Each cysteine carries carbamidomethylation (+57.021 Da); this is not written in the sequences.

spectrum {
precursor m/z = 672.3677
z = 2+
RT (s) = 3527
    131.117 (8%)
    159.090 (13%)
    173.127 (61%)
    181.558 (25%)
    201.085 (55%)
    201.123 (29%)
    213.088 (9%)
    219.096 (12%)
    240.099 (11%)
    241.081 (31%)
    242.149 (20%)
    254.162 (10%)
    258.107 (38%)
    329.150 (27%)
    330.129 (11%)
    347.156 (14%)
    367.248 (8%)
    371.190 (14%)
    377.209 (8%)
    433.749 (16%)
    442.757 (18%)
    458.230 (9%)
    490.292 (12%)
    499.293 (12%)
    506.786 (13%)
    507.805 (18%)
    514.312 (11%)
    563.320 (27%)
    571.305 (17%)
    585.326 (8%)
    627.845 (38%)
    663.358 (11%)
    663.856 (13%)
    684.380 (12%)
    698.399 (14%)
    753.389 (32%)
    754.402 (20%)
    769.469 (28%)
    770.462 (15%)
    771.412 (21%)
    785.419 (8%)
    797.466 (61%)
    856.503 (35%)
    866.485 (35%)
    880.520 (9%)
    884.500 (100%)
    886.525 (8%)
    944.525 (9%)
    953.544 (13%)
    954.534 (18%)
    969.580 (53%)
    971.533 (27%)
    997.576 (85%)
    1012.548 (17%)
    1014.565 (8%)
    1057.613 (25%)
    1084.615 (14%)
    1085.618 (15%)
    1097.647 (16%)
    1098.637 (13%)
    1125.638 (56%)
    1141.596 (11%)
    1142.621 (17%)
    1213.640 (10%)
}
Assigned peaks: 219.096 y2 +EA | 347.156 y3 +Q | 367.248 b3 +LPR | 514.312 b4 +F | 698.399 b6 +PS | 797.466 b7 +V | 884.500 b8 +S | 442.757 b8++ | 997.576 b9 +L | 499.293 b9++ | 1125.638 b10 +Q | 563.320 b10++ | 627.845 b11++ +E | 201.085 y2-H2O | 329.150 y3-H2O | 330.129 y3-NH3 | 1213.640 y11-NH3 | 866.485 b8-H2O | 433.749 b8-H2O++ | 490.292 b9-H2O++ | 769.469 a7 | 856.503 a8 | 969.580 a9 | 1097.647 a10 | 663.358 prec-H2O++ | 663.856 prec-NH3++ | 173.127 internal SL-CO | 201.123 internal SL | 240.099 internal QE-H2O | 242.149 internal LQ | 254.162 internal PR | 258.107 internal QE | 371.190 internal LQE | 684.380 internal PRFPSV
First choice: LPRFPSVSLQEA (prob. 0.99)
Formula: C61H98N16O18; Calculated mass: 1342.7245 Da; Precursor mass error: -2.7 ppm; Backbone bonds with an ion: 8 of 11; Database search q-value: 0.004; Source protein: Proline-rich protein 4 (PRR4, Q16378); Order not fixed by the main ion series: L1-R3, P5-S6

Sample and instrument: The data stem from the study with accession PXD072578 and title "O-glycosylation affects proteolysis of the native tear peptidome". Taxonomy: Homo sapiens. Endogenous (native) tear fluid peptides were profiled to characterise circulating O-glycopeptides and how O-glycan proximity affects proteolytic cleavage. Tear fluid from two individual donors and one pooled sample was analysed label-free without enzymatic digestion. Sample conditions: material: tear fluid; extract: endogenous peptides (10 kDa filtrate). No protease digestion was performed before the peptides were measured. MS2 spectra: HCD, acquired on Orbitrap Eclipse.